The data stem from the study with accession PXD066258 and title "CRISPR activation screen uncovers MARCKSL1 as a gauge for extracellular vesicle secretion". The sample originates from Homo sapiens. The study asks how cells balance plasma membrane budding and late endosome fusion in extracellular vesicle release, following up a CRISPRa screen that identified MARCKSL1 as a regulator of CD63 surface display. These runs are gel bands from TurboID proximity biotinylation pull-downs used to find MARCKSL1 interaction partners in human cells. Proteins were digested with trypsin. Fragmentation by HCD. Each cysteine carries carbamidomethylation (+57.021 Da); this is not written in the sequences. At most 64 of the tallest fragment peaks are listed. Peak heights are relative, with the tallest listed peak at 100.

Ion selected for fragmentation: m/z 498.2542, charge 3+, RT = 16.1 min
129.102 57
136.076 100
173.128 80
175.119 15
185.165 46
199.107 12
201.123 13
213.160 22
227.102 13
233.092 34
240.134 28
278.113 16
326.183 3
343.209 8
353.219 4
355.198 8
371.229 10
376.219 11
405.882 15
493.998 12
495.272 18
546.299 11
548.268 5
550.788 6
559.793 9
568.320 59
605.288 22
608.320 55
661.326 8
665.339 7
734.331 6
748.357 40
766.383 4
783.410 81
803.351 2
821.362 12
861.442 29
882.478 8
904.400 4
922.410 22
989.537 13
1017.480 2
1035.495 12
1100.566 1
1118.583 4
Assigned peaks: {"y1": 175.12, "y4": 546.30, "y5": 661.33, "y6": 748.36, "y7": 861.44, "y8": 989.54, "y8^2+": 495.27, "y9": 1118.58, "y9^2+": 559.79, "y10^2+": 608.32, "y10^3+": 405.88, "y11^2+": 665.34, "b2": 278.11, "y9-18": 1100.57, "y9-18^2+": 550.79, "internal EKI-18": 353.22, "internal PEK": 355.20, "internal EKI": 371.23, "Imm-Y": 136.08}
Putative IDs: {"YNPEKISDEKNR": "90%"}
Mods: none
Chemical formula: C63H101N19O23
Precursor mass error: +6.0 ppm
Backbone bonds with an ion: 9 of 11
Protein match: Zinc finger protein 318 (ZNF318, Q5VUA4)
Residues: 873-884
Protein's organism: Homo sapiens
Order not fixed by the main ion series: E9-N11